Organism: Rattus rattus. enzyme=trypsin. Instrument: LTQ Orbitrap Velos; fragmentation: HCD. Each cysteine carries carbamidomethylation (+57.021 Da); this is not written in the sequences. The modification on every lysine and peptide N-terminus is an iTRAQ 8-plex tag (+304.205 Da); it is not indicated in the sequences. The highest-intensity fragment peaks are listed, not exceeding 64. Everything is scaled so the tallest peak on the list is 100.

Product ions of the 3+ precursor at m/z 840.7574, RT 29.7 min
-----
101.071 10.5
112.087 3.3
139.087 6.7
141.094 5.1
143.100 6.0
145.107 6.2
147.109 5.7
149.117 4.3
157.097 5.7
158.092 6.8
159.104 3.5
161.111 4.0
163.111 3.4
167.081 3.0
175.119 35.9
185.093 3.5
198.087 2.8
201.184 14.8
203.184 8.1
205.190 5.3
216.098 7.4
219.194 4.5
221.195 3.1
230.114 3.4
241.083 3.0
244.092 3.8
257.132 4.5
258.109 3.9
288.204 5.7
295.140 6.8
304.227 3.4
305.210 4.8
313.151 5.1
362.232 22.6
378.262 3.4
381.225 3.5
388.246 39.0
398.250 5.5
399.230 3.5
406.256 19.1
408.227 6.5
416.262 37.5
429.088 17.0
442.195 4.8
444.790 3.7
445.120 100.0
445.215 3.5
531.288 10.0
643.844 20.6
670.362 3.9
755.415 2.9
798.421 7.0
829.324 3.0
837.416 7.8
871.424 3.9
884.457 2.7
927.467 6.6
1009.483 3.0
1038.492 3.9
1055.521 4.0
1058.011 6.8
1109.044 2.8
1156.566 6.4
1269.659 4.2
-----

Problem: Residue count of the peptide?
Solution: Peptide length = 19 residues.

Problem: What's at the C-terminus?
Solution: Residue: arginine (R).

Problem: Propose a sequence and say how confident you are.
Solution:
1) TPSQEGSQDLTQEQRDQLR - 0.99

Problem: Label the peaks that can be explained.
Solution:
101.07 → immonium Q
112.09 → immonium R-NH3
158.09 → y1-NH3
175.12 → y1
288.20 → y2
295.14 → internal PSQ-H2O
305.21 → cleaved tag
313.15 → internal PSQ
378.26 → a1
398.25 → y3-H2O
399.23 → y3-NH3
406.26 → b1
408.23 → y6^2+
416.26 → y3
442.20 → internal PSQE
531.29 → y4
643.84 → y10^2+
670.36 → y5-NH3
798.42 → y6-NH3
837.42 → y14^2+
927.47 → y7-NH3
1009.48 → y17^2+
1055.52 → y8-NH3
1058.01 → y18^2+
1156.57 → y9-NH3
1269.66 → y10-NH3